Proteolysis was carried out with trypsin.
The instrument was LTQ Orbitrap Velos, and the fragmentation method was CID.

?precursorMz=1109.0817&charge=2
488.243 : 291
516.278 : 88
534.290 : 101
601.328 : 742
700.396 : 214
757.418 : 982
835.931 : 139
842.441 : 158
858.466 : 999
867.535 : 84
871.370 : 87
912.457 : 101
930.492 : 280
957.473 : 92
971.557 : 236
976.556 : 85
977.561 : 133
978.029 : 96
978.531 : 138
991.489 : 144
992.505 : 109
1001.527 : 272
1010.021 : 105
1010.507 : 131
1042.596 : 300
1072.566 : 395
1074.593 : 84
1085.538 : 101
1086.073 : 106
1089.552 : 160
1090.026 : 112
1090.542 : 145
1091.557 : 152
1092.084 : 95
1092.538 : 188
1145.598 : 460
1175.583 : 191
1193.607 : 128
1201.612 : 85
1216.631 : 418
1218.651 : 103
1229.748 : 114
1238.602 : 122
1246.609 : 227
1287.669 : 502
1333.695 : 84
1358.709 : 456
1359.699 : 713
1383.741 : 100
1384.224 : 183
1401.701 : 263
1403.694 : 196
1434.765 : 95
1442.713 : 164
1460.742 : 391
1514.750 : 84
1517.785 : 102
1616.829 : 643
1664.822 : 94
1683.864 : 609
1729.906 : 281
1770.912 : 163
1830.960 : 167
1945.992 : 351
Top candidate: VYLASPEVAAACAITGVITDPR [very strong, 99%]
PTMs: none; Calculated mass: 2216.1511 Da; Bonds covered: 15 of 21; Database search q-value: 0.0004; Measured neutral mass: 2216.149 Da
Peak annotations: {"y4": 488.24, "b5-H2O": 516.28, "b5": 534.29, "y5": 601.33, "y6": 700.40, "y7": 757.42, "y17++": 842.44, "y8": 858.47, "y19-H2O++": 912.46, "b9": 930.49, "y9": 971.56, "b10": 1001.53, "y10": 1042.60, "b11": 1072.57, "y11": 1145.60, "b12": 1175.58, "y12": 1216.63, "b13": 1246.61, "y13": 1287.67, "y14": 1358.71, "b14": 1359.70, "b15": 1460.74, "b17": 1616.83, "y17": 1683.86, "b18": 1729.91, "y18": 1770.91, "b19": 1830.96, "b20": 1945.99}